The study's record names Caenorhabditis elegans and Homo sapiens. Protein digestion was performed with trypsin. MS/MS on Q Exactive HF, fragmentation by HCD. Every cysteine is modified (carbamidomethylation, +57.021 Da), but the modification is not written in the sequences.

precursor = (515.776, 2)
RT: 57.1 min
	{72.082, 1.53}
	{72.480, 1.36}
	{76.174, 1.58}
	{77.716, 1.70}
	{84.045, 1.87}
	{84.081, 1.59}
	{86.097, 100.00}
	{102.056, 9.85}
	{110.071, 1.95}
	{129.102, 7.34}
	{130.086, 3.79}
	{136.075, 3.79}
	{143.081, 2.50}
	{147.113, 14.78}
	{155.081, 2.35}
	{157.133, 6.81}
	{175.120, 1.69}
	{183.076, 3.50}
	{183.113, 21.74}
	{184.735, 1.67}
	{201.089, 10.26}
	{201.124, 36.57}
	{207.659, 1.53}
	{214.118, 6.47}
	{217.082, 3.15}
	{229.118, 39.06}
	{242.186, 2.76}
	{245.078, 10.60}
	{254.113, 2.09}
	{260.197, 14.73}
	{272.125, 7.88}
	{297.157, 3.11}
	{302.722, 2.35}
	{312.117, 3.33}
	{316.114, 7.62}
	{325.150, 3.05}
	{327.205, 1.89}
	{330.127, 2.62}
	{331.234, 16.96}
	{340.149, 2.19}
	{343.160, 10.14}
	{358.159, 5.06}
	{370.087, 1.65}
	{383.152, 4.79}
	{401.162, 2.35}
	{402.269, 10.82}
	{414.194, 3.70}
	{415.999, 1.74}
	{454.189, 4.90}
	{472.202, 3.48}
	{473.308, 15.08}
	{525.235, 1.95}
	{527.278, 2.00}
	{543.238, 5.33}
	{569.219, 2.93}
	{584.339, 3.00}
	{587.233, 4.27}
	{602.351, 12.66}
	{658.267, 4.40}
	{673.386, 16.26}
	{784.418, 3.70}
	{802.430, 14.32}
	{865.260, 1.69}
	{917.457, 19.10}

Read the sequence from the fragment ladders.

With m/z 515.776 and charge 2+, the precursor has a neutral mass of 1029.537 Da.

With water plus a proton (19.018) as the starting point, the y ladder from the C-terminus reads:
y1 147.113: +128.095 = K
y2 260.197: +113.084 = L/I
y3 331.234: +71.037 = A
y4 402.269: +71.035 = A
y5 473.308: +71.039 = A
y6 602.351: +129.043 = E
y7 673.386: +71.035 = A
y8 802.430: +129.044 = E
y9 917.457: +115.027 = D
Taking the last y ion from MH+ leaves 113.09 = L/I

b ladder as read from the N-terminus, with a proton (1.007) as the base:
b2 229.118: +228.111 = a mass that would fit D + L/I, or E + V, or M + P
b3 358.159: +129.041 = E

The spectrum is assigned to LDEAEAAALK, calculated mass 1029.534 Da. The masses do not tell L from I, so that choice is not read from the ladders.

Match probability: 0.99
Ions assigned:
86.097,imm. L/I
229.118,b2
201.124,a2
917.457,y9
331.234,y3
673.386,y7
473.308,y5
147.113,y1
260.197,y2
802.430,y8
602.351,y6
402.269,y4
245.078,DE internal
201.089,EA internal
343.160,AEAA internal
102.056,imm. E
272.125,AEA internal
316.114,DEA internal
129.102,y1-H2O
214.118,AAA internal
358.159,b3
130.086,y1-NH3
784.418,y8-H2O
183.076,EA-H2O internal
312.117,EAE-H2O internal
217.082,DE-CO internal
584.339,y6-H2O
242.186,y2-H2O
330.127,EAE internal
143.081,AA internal
340.149,b3-H2O
254.113,AEA-H2O internal
327.205,AAAL internal
84.045,imm. E-H2O
84.081,imm. K-NH3